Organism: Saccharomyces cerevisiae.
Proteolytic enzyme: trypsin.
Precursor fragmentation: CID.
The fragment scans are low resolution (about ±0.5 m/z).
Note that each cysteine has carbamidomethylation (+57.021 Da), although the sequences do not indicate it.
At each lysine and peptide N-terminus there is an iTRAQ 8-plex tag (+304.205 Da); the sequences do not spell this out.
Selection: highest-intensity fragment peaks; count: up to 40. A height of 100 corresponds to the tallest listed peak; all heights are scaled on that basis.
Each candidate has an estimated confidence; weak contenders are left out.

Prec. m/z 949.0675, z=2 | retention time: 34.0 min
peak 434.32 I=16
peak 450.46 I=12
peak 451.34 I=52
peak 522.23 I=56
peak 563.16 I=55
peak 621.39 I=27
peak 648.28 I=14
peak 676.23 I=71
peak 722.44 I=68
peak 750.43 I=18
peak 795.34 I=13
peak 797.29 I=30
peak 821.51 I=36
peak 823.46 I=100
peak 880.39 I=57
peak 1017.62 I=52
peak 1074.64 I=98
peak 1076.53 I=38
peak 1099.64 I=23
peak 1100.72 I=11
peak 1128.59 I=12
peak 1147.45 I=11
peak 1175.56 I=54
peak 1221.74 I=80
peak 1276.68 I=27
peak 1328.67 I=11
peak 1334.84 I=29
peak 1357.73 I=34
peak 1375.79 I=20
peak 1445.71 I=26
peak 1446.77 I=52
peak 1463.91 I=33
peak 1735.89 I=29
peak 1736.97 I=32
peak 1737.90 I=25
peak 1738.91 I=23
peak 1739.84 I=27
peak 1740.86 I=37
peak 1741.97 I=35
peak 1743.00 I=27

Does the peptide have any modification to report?
No, none to report.

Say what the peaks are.
451.34 y1 +K, 522.23 y2 +A, 621.39 y3 +V, 722.44 y4 +T, 821.51 y5 +V, 1017.62 y7 +PV, 1074.64 y8 +G, 1221.74 y9 +F, 1334.84 y10 +I, 1463.91 y11 +E, 563.16 b2 +EE, 676.23 b3 +I, 823.46 b4 +F, 880.39 b5 +G, 1076.53 b7 +PV, 1175.56 b8 +V, 1276.68 b9 +T, 1375.79 b10 +V, 1446.77 b11 +A, 1357.73 b10-H2O, 648.28 a3, 795.34 a4, 434.32 b1 or y1-NH3

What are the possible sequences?
EEIFGPVVTVAK (prob. 99%)

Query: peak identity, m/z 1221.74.
The annotation at m/z 1221.74 is y9, which stands for the last 9 residues (FGPVVTVAK), charge 1+.

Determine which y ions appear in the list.
y1, y2, y3, y4, y5, y7, y8, y9, y10 and y11.

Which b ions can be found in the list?
b2, b3, b4, b5, b7, b8, b9, b10 and b11.

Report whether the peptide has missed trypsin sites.
Zero missed sites.